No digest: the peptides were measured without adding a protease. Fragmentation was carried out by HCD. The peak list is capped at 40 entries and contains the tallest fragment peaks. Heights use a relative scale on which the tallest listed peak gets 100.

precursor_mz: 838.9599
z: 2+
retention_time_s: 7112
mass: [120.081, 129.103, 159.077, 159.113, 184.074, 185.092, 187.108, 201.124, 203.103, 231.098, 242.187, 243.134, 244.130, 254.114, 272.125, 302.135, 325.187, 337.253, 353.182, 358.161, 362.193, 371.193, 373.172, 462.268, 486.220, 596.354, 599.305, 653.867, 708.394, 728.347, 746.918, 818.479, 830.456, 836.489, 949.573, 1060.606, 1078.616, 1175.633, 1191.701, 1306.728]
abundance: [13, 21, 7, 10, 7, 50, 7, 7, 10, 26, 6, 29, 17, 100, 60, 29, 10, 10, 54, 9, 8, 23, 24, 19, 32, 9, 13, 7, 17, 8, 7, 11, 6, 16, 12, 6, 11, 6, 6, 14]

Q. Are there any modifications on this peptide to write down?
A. Yes, this peptide has acetylation on the N-terminus.

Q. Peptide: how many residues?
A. Its length is 15 residues.

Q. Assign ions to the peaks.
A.
120.081 → Imm-F
159.077 → internal AS
159.113 → internal SV-CO
185.092 → b2
187.108 → internal SV
203.103 → internal TE-CO
231.098 → internal TE
242.187 → internal LK
243.134 → y2-H2O
244.130 → a3
254.114 → b3-H2O
272.125 → b3
302.135 → internal SVD
353.182 → b4-H2O
358.161 → internal DLE
362.193 → y3
371.193 → b4
373.172 → internal ASVD
486.220 → b5
596.354 → y10++
599.305 → b6
653.867 → y11++
708.394 → y6
728.347 → b7
746.918 → y13++
818.479 → y7-H2O
836.489 → y7
949.573 → y8
1060.606 → y9-H2O
1078.616 → y9
1191.701 → y10
1306.728 → y11

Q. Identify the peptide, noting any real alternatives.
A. {"[+42.0106]-AASVDLELKKAFTEL": "almost certain"}

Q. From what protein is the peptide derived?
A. Prefoldin subunit 1 (Pfdn1, Q9CWM4), residues 2 to 16.

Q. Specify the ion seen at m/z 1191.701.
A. m/z 1191.701 is assigned as y10, that is, the last 10 residues (LELKKAFTEL), charge 1+.